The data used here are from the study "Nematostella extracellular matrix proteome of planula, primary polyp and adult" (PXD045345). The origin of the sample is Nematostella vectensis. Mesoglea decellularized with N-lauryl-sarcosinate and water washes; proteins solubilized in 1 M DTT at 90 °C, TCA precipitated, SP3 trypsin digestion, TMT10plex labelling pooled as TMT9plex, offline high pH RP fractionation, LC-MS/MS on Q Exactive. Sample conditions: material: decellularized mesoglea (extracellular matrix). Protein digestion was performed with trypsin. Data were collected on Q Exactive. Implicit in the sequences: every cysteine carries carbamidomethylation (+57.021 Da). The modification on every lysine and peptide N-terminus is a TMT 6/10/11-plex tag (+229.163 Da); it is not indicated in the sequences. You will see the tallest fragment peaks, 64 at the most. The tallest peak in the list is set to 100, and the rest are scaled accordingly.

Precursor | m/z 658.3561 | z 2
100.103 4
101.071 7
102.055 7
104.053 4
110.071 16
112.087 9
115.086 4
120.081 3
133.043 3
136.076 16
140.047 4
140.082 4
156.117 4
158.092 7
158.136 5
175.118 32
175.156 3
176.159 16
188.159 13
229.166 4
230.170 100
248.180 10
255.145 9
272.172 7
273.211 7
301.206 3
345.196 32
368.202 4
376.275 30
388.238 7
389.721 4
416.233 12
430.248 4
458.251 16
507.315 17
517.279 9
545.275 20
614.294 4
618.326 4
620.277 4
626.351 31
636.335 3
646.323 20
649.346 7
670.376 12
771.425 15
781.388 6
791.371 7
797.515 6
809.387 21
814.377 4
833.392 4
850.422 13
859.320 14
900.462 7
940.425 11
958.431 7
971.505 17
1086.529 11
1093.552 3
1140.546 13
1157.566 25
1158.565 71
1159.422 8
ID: DAETYMK, probability 99%
Elemental formula: C52[13C]8H96N10[15N]2O18S | Explained intensity: 47% | Source protein: Uncharacterized protein (NEMVEDRAFT_v1g175175, A7SWZ6) | Protein positions: 98-104 | Neutral mass: 1314.698 Da
Fragment assignments: 376.275 y1, 507.315 y2, 670.376 y3, 771.425 y4, 900.462 y5, 971.505 y6, 345.196 b1, 416.233 b2, 545.275 b3, 646.323 b4, 809.387 b5, 940.425 b6, 791.371 b5-H2O, 388.238 a2, 517.279 a3, 618.326 a4, 781.388 a5, 649.346 precursor-H2O(2+), 102.055 imm E, 104.053 imm M, 136.076 imm Y, 230.170 cleaved tag